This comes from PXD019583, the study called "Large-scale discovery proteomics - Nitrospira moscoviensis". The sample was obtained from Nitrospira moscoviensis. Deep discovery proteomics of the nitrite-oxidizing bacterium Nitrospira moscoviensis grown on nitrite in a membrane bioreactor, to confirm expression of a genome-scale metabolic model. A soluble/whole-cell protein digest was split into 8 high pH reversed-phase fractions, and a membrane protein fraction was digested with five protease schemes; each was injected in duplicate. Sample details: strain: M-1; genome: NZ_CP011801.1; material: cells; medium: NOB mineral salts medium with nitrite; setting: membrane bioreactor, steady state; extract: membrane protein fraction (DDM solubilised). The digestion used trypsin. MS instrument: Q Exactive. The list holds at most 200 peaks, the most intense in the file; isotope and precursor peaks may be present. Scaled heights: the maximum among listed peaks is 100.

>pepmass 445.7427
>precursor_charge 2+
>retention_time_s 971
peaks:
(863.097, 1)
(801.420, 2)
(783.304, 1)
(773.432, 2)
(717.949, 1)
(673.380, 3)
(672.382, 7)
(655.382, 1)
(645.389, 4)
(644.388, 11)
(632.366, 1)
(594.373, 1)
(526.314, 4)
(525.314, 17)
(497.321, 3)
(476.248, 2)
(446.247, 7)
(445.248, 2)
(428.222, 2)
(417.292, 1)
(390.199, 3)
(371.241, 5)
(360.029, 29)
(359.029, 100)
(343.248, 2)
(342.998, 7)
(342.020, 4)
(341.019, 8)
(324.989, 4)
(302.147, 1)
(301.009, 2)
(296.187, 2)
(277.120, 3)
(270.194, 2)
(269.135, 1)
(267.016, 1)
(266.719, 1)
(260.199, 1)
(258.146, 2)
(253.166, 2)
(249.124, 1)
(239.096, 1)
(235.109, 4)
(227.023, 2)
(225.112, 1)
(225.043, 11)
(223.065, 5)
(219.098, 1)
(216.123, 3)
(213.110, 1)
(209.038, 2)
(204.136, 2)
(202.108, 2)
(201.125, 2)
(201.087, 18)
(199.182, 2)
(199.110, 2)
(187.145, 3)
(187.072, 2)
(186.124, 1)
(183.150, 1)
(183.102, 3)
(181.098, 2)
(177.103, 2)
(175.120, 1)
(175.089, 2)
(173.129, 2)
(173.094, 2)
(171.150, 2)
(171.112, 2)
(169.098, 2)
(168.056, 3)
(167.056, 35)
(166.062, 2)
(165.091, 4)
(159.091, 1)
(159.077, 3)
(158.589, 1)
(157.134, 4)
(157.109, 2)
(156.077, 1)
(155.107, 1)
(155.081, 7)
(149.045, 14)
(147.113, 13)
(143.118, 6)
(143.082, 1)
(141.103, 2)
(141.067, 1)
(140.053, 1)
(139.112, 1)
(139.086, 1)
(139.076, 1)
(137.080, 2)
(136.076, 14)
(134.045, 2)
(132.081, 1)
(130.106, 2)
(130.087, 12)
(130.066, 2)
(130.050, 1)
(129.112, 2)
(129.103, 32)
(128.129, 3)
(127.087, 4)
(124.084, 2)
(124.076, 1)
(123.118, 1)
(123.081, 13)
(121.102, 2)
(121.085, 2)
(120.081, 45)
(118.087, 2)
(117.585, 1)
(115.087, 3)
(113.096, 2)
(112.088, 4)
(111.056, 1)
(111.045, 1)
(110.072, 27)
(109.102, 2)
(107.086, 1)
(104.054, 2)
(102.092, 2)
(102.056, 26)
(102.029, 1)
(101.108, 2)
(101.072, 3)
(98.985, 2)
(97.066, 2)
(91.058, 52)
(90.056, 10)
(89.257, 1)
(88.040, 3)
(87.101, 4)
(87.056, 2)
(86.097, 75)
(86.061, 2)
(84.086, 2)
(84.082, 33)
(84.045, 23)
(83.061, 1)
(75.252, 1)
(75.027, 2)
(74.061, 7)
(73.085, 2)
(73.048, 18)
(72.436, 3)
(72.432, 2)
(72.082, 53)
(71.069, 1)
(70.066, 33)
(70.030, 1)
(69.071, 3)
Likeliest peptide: RLTPGFEA - 55%
Precursor neutral mass: 889.471 Da
Peak labels: 70.07 -> immonium P, 71.07 -> immonium P M+1, 74.06 -> immonium T, 84.05 -> immonium E-H2O, 86.10 -> immonium L/I, 87.10 -> immonium L/I M+1, 90.06 -> y1, 102.06 -> immonium E, 112.09 -> immonium R-NH3, 120.08 -> immonium F, 121.09 -> immonium F M+1, 129.11 -> a1, 201.09 -> y2-H2O, 219.10 -> y2, 253.17 -> b2-NH3, 270.19 -> b2, 343.25 -> a3, 371.24 -> b3, 497.32 -> a5, 525.31 -> b5, 526.31 -> b5 M+1, 644.39 -> a6, 645.39 -> a6 M+1, 672.38 -> b6, 673.38 -> b6 M+1, 773.43 -> a7, 801.42 -> b7